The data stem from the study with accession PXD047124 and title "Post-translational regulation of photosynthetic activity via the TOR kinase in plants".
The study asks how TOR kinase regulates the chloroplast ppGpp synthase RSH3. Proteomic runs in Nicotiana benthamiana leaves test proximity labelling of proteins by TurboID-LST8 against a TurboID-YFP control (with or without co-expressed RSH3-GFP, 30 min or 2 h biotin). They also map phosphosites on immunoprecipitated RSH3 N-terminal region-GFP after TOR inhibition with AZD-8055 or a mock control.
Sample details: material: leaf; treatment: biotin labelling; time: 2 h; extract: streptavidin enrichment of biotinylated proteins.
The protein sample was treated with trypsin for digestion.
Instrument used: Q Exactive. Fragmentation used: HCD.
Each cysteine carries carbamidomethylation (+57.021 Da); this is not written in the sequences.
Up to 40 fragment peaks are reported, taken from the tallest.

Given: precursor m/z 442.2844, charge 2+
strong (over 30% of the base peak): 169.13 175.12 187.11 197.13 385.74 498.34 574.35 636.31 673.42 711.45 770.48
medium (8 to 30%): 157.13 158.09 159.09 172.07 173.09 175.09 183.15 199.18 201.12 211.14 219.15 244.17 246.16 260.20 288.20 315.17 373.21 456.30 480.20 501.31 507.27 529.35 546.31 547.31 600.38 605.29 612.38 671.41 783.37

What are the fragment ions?
260.20 (y2), 244.17 (y4++), 574.35 (y5), 673.42 (y6), 770.48 (y7), 385.74 (y7++), 211.14 (b2), 183.15 (a2), 315.17 (int. SVQ)

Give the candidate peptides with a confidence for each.
IPVSVQLK
Reliability: secure, 98%

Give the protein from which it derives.
FACT complex subunit (LOC104240896, A0A1U7XT35, Nicotiana sylvestris), residues 95 to 102; the same sequence is also encoded elsewhere (other genes: 2).

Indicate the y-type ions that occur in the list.
y2, y4, y5, y6 and y7.